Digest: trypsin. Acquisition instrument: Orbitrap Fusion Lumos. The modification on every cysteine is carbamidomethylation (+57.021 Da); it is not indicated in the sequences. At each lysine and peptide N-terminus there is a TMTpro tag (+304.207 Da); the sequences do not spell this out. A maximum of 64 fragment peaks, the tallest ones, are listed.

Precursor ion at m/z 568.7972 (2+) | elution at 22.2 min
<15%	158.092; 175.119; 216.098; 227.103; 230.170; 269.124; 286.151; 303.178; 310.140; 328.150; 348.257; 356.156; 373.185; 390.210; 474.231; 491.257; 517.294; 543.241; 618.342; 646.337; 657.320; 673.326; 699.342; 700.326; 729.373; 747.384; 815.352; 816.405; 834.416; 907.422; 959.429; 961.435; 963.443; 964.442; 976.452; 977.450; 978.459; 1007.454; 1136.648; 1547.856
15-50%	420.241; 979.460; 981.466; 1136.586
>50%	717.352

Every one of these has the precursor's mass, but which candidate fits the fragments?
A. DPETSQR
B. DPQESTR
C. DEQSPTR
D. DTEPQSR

Chosen: A (DPETSQR). Matched b and y fragment ions: 10 for A, 4 for B, 3 for C and 5 for D.

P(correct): 99%
Assignments:
- 717.352: y6
- 1136.586: precursor
- 420.241: b1
- 491.257: y4
- 175.119: y1
- 646.337: b3
- 700.326: y6-17
- 699.342: y6-18
- 328.150: int(PET)
- 286.151: y2-17
- 227.103: int(PE)
- 747.384: b4
- 373.185: y3-17
- 158.092: y1-17
- 474.231: y4-17
- 390.210: y3
- 303.178: y2
- 834.416: b5
- 618.342: a3
- 517.294: b2
- 216.098: int(SQ)
- 543.241: int(PETSQ)
- 816.405: b5-18
- 729.373: b4-18
- 310.140: int(PET-18)